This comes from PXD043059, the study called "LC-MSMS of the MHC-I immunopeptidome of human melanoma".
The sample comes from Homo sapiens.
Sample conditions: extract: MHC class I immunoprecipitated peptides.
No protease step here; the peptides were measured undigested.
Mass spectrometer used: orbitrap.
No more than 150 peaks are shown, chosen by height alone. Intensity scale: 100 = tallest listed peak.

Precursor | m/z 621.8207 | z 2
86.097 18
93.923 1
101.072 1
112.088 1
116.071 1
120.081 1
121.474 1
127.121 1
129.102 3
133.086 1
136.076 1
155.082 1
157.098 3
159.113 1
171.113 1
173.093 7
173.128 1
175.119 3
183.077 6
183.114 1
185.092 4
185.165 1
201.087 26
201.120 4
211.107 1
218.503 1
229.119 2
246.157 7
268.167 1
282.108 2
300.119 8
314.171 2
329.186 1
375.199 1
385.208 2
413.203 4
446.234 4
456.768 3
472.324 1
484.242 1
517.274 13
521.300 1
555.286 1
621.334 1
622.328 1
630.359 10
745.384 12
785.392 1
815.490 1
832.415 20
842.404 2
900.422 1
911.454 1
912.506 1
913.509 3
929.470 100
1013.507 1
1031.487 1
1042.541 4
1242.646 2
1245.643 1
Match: EALPSDIAAEAR 0.99
PTMs: none
Precursor mass error: +1.3 ppm
Share of listed intensity explained: 86%
Cleavages seen: 10 of 11
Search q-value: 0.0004
Order not shown by the fragments: E1-A2
Peak assignments:
929.47  y9
201.09  b2
832.42  y8
86.10  L/I immonium
517.27  y5
745.38  y7
630.36  y6
300.12  internal PSD
173.09  a2
246.16  y2
183.08  b2-H2O
446.23  y4
185.09  internal PS
413.20  internal LPSD
175.12  y1
157.10  internal PS-CO
385.21  internal IAAE
229.12  internal DI
314.17  b3
282.11  internal PSD-H2O
911.45  y9-H2O
375.20  y3
484.24  internal PSDIA
112.09  R-NH3 immonium